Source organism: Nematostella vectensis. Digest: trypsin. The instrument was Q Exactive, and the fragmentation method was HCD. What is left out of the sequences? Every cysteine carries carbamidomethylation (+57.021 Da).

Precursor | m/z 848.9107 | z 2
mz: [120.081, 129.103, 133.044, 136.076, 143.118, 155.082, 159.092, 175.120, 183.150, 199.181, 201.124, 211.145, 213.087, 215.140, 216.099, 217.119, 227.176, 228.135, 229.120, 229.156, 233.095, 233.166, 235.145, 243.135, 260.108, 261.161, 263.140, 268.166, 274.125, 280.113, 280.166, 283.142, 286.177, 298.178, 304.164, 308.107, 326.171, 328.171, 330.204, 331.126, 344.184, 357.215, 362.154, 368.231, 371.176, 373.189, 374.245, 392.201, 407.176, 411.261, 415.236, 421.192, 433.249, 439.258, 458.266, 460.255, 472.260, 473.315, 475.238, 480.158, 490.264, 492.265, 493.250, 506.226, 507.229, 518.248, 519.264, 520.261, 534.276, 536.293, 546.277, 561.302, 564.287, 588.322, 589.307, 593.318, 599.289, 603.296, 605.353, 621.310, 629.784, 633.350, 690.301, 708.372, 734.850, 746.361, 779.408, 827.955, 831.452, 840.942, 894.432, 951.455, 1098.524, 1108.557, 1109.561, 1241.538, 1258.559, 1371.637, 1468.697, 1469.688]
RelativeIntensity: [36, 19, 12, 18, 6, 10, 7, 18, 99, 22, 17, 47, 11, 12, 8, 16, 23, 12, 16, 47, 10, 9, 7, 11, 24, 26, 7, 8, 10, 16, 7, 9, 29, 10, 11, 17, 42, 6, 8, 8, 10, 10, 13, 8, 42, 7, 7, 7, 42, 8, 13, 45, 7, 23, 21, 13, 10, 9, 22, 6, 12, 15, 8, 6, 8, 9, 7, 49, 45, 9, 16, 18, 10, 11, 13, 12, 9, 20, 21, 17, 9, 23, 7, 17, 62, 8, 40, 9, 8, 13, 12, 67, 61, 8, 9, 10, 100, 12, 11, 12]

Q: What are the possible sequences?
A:
1. IDPICFGDAFTGVER (99%)

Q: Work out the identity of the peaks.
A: 120.081: F immonium, 133.044: C(cam) immonium, 175.120: y1, 201.124: a2, 229.120: b2, 298.178: a3, 304.164: y2, 326.171: b3, 371.176: internal PIC, 411.261: a4, 421.192: internal ICF, 439.258: b4, 460.255: y4, 480.158: internal CFGD, 518.248: internal PICF, 561.302: y5, 599.289: b5, 629.784: y11^2, 708.372: y6, 734.850: y13^2, 746.361: b6, 779.408: y7, 894.432: y8, 951.455: y9, 1098.524: y10, 1241.538: y11-NH3, 1258.559: y11, 1371.637: y12, 1468.697: y13, 1469.688: y13+i

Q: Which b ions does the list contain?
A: b2, b3, b4, b5 and b6.